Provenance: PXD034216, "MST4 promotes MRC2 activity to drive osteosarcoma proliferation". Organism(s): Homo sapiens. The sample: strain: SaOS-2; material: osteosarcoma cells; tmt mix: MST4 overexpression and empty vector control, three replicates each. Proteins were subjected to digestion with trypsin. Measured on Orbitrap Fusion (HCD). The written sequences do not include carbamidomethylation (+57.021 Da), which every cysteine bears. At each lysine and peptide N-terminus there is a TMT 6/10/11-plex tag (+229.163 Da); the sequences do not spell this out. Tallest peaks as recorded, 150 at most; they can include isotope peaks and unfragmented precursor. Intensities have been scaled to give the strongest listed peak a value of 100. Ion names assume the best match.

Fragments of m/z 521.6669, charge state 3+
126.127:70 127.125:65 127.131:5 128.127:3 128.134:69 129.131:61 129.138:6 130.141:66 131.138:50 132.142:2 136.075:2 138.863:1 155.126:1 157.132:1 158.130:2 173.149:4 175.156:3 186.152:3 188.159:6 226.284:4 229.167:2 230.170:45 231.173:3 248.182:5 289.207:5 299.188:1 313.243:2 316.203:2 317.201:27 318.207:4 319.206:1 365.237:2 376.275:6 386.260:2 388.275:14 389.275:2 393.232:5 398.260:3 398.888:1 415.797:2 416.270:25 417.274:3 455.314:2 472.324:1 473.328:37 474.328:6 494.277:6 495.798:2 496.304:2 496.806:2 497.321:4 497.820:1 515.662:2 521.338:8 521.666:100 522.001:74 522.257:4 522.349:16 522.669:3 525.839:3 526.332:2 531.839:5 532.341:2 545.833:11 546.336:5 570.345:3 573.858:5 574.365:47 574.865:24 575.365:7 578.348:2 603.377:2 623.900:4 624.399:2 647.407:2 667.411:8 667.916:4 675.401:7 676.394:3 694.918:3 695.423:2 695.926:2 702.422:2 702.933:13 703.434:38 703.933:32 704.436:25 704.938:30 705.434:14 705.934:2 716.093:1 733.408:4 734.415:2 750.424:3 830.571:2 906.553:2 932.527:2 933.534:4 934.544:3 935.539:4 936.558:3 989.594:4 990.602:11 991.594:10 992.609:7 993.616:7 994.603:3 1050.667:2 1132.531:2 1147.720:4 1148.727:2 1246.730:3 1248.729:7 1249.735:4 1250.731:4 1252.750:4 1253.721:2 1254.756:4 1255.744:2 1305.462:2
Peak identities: {"376.275": "y1 +K", "473.328": "y2 +P", "415.797": "y3^2+ +K", "497.321": "y4^2+ +Y", "1050.667": "y5 +G", "525.839": "y5^2+", "1147.720": "y6 +P", "574.365": "y6^2+", "623.900": "y7^2+ +V", "317.201": "b1 +S", "416.270": "b2 +V", "570.345": "b4 +PG", "733.408": "b5 +Y", "545.833": "b6^2+ +K", "455.314": "y2-H2O", "398.260": "b2-H2O", "289.207": "a1", "388.275": "a2", "515.662": "precursor-H2O^3+", "521.666": "precursor^3+", "578.348": "GYK internal", "675.401": "PGYK internal", "136.075": "Imm-Y", "230.170": "whole tag", "126.127": "reporter ion", "127.125": "reporter ion", "127.131": "reporter ion", "128.127": "reporter ion", "128.134": "reporter ion", "129.131": "reporter ion", "129.138": "reporter ion", "130.141": "reporter ion", "131.138": "reporter ion", "132.142": "reporter ion isotope", "231.173": "whole tag isotope", "318.207": "b1 isotope", "389.275": "a2 isotope", "417.274": "b2 isotope", "474.328": "y2 isotope", "497.820": "y4^2+ isotope", "522.001": "precursor^3+ isotope", "546.336": "b6^2+ isotope", "574.865": "y6^2+ isotope", "575.365": "y6^2+ 2nd isotope", "624.399": "y7^2+ isotope", "734.415": "b5 isotope", "1148.727": "y6 isotope"}
Sequences that fit:
  SVPGYKPK, 0.99
Modified residues: only the fixed ones | Intensity explained: 70% | From protein: PHD finger protein 10 (PHF10, Q8WUB8) | Protein's organism: Homo sapiens | Observed mass: 1561.979 Da | Residues the ladder does not order: none